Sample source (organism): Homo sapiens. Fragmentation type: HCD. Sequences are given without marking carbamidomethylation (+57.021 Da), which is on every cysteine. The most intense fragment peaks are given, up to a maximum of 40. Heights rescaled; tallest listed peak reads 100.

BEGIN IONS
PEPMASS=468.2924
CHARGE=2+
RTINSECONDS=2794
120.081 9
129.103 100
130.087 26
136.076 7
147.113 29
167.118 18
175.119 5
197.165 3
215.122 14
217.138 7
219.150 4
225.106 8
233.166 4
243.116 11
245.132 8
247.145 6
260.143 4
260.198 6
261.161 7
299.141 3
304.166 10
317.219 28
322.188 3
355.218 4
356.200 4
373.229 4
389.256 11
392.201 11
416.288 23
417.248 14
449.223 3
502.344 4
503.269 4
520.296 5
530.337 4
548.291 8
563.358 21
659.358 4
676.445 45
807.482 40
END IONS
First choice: KMIFVGIK
Confidence: 99%
Mods: none
Mass error: +3.0 ppm
Share of listed intensity explained: 83%
Taxon: Homo sapiens
Peak labels: 147.113 [y(1)], 260.198 [y(2)], 317.219 [y(3)], 416.288 [y(4)], 563.358 [y(5)], 676.445 [y(6)], 807.482 [y(7)], 260.143 [b(2)], 373.229 [b(3)], 520.296 [b(4)], 129.103 [y(1)-H2O], 130.087 [y(1)-NH3], 243.116 [b(2)-NH3], 355.218 [b(3)-H2O], 356.200 [b(3)-NH3], 503.269 [b(4)-NH3], 659.358 [b(6)-NH3], 217.138 [internal-MI-CO], 219.150 [internal-FV-CO], 233.166 [internal-IF-CO], 245.132 [internal-MI], 247.145 [internal-FV], 261.161 [internal-IF], 304.166 [internal-FVG], 392.201 [internal-MIF], 417.248 [internal-IFVG], 120.081 [imm(F)]